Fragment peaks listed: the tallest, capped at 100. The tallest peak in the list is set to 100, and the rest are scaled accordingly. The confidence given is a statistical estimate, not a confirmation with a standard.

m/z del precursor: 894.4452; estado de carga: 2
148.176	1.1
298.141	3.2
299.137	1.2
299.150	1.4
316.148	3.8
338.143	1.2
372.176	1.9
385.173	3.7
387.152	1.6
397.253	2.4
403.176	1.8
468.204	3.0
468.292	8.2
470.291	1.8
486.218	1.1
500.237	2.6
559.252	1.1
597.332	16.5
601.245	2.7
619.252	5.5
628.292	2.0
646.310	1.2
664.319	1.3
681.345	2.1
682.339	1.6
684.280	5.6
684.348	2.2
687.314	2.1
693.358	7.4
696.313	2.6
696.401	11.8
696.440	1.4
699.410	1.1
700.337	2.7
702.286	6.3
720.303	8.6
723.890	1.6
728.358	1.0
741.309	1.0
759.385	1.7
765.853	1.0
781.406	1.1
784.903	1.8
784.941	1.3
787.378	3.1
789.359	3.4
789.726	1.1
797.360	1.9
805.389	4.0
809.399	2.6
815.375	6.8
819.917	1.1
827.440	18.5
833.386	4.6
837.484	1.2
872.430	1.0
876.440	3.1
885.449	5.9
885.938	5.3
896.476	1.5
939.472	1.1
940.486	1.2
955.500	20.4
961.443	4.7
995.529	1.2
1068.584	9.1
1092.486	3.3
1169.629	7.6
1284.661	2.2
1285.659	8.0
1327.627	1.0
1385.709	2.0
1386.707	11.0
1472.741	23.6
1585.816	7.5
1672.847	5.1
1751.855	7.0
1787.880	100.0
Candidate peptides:
1. DSLSTDTLQMVEAHIK	99%
Modified residues: none
Chemical formula: C75H126N20O28S
Calculated monoisotopic mass: 1786.8771 Da
Share of listed intensity explained: 77%
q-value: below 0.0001
Order not fixed by the main ion series: H14-K16
Peak annotations: 1787.880 -> precursor; 1472.741 -> y13; 955.500 -> y8; 827.440 -> y7; 597.332 -> y5; 696.401 -> y6; 1068.584 -> y9; 720.303 -> b7; 468.292 -> y4; 1169.629 -> y10; 1585.816 -> y14; 693.358 -> y12²⁺; 815.375 -> b8-H2O; 702.286 -> b7-H2O; 885.449 -> precursor-H2O²⁺; 619.252 -> b6; 885.938 -> precursor-NH3²⁺; 1672.847 -> y15; 961.443 -> b9; 833.386 -> b8; 805.389 -> a8; 316.148 -> b3; 385.173 -> b4-H2O; 1092.486 -> b10; 298.141 -> b3-H2O; 601.245 -> b6-H2O; 397.253 -> y3; 1284.661 -> y11; 684.348 -> y12-H2O²⁺; 1385.709 -> y12; 784.903 -> y14-NH3²⁺; 403.176 -> b4; 338.143 -> internal EAH; 486.218 -> b5-H2O; 728.358 -> y13-NH3²⁺

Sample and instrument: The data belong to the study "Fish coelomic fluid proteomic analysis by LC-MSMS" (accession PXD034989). For digestion, trypsin was used. Recorded on timsTOF Pro.